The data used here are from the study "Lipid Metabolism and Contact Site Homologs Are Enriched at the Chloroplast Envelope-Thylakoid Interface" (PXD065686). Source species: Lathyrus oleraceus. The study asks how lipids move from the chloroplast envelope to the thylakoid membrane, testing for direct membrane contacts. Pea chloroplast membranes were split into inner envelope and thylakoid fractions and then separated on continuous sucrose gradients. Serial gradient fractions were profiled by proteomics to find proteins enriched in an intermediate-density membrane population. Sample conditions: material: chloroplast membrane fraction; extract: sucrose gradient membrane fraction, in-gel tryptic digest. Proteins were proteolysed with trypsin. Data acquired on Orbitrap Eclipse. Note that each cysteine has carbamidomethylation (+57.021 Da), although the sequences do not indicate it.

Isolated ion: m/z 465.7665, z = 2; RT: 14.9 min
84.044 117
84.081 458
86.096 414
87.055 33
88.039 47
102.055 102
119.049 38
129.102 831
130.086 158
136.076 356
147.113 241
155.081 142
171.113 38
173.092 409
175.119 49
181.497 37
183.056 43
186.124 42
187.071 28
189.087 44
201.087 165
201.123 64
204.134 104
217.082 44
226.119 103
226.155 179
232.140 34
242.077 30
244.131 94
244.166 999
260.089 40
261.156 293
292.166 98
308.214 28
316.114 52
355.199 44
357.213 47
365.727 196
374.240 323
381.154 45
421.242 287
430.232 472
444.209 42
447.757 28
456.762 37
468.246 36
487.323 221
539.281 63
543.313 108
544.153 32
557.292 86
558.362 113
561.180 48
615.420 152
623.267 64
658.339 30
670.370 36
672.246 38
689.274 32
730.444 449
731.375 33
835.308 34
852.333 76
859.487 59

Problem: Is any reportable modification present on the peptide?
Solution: No, none to report.

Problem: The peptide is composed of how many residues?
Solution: Length: 9 residues.

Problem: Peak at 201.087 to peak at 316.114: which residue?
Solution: Observed 115.027, residue mass 115.027, matched to aspartate (D).

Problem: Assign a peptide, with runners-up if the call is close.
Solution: AEDKILGGK, 0.99

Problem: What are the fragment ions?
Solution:
244.166	y5++
129.102	y1-H2O
84.081	immonium K-NH3
730.444	y7
86.096	immonium L/I
173.092	a2
374.240	y4
261.156	y3
421.242	y8-H2O++
147.113	y1
487.323	y5
365.727	y7++
201.087	b2
130.086	y1-NH3
615.420	y6
84.044	immonium E-H2O
204.134	y2
102.055	immonium E
244.131	y3-NH3
557.292	b5
539.281	b5-H2O
859.487	y8
316.114	b3
88.039	immonium D
357.213	y4-NH3
355.199	b7-H2O++
444.209	b4
186.124	y2-H2O
171.113	int LG
456.762	precursor-H2O++
308.214	y6++

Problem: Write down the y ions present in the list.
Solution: y1, y2, y3, y4, y5, y6, y7 and y8.

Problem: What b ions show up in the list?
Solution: b2, b3, b4 and b5.

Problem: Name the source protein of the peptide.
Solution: Geranylgeranyl diphosphate reductase, chloroplastic (KIW84_041657, A0A9D4XD85, Pisum sativum), residues 293 to 301.